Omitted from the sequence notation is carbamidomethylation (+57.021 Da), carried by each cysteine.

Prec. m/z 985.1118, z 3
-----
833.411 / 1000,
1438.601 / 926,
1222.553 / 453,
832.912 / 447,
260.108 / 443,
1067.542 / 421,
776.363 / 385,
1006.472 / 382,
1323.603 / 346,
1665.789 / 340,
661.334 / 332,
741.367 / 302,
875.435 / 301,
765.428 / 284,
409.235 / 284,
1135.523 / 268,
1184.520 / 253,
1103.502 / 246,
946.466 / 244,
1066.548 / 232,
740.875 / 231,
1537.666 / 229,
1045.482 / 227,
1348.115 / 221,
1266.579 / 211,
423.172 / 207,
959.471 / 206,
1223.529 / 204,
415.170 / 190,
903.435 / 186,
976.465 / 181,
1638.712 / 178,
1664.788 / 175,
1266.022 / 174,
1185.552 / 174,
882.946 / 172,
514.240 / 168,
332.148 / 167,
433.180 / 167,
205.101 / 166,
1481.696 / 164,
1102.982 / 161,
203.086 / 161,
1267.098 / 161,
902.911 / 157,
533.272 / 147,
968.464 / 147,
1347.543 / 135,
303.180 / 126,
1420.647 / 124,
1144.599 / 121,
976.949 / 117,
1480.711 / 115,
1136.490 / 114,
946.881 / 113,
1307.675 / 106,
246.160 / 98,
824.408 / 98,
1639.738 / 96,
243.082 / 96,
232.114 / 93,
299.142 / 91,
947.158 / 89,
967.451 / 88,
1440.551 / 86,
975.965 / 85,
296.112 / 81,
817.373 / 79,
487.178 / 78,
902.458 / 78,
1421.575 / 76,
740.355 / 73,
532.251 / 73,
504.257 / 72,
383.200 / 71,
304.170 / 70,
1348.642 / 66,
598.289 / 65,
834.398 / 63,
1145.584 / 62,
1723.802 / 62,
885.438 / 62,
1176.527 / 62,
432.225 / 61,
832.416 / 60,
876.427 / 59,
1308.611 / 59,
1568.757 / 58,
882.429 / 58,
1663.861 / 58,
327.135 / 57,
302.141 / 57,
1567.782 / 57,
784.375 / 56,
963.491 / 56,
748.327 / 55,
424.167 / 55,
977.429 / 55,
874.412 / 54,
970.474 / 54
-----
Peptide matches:
1) VCYYYDGDIGNYYYGQGHPMKPHR: 0.99
Monoisotopic mass: 2952.2748 Da | Source protein: Histone deacetylase 2 (HDAC2, Q92769) | Taxon: Homo sapiens | Precursor neutral mass: 2952.314 Da
Identified fragments: 409.235 [y3], 765.428 [y6], 1144.599 [y10], 817.373 [y13++], 874.412 [y14++], 902.911 [y15++], 959.471 [y16++], 1045.482 [y18++], 1102.982 [y19++], 1184.520 [y20++], 260.108 [b2], 423.172 [b3], 885.438 [y7-NH3], 232.114 [a2]

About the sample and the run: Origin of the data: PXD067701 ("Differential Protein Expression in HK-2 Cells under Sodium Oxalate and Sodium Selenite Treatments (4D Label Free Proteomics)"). The sample was prepared from Homo sapiens. Recorded for this sample: strain: HK-2; material: cells. The proteins were cleaved with trypsin. Peptides were fragmented with HCD and the spectra were recorded on Q Exactive.